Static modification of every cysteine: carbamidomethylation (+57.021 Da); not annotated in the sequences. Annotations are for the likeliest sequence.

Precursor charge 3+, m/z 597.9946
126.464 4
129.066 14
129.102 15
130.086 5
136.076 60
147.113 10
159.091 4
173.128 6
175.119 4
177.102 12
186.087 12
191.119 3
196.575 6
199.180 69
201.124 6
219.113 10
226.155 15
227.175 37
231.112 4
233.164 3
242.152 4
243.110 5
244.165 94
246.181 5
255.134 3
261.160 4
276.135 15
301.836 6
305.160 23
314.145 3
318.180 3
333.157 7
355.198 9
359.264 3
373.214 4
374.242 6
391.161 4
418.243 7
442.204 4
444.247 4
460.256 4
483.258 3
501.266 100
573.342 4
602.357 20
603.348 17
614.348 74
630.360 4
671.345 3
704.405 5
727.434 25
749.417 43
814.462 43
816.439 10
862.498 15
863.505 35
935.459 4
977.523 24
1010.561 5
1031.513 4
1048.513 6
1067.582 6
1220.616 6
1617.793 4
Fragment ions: y1 +K at 147.113, y2 +P at 244.165, y3 +E at 373.214, y4 +A at 444.247, y5 +G at 501.266, y6 +L at 614.348, y7 +I at 727.434, y8 +S at 814.462, y9 +Y at 977.523, b2 +II at 227.175, b3 +F at 374.242, b6 +AGA at 573.342, b7 +G at 630.360, y1-H2O at 129.102, y1-NH3 at 130.086, y2-H2O at 226.155, y3-H2O at 355.198, y5-H2O at 483.258, b11-NH3 at 1048.513, a2 at 199.180, int. SI-CO at 173.128, int. FA-CO at 191.119, int. SI at 201.124, int. FA at 219.113, int. IF-CO at 233.164, int. LGA at 242.152, int. GGQ at 243.110, int. IF at 261.160, int. FAG at 276.135, int. AGGQ at 314.145, imm(Y) at 136.076
Candidate sequences:
1. IIFAGAGGQYSILGAEPK	99%
Modifications: none; Molecular formula: C83H130N20O24; Monoisotopic mass: 1790.9567 Da; Precursor error: +2.9 ppm; Protein match: RCC1-like domain-containing protein (SMACR_00722, A0A8S9A1E7); Organism: Sordaria macrospora; Residues whose order the peaks leave open: A4-A6, G8-Q9
Probably mixed in: GAGFLFGADIVK/2 at m/z 597.83, with b2 at 129.066, b3 at 186.087, y2 at 246.181, b4 at 333.157, y3 at 359.264, y7 at 749.417, y8 at 862.498

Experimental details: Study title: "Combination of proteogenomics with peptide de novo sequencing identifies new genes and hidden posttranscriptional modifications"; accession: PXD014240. Sample from Sordaria macrospora. Recorded for this sample: strain: R19027 (wild type); genotype: wild type; genome: PRJNA391581; material: mycelium; time: 7 days; medium: BMM liquid medium; method: trypsin digestion, pH 8. The enzyme used for digestion was trypsin.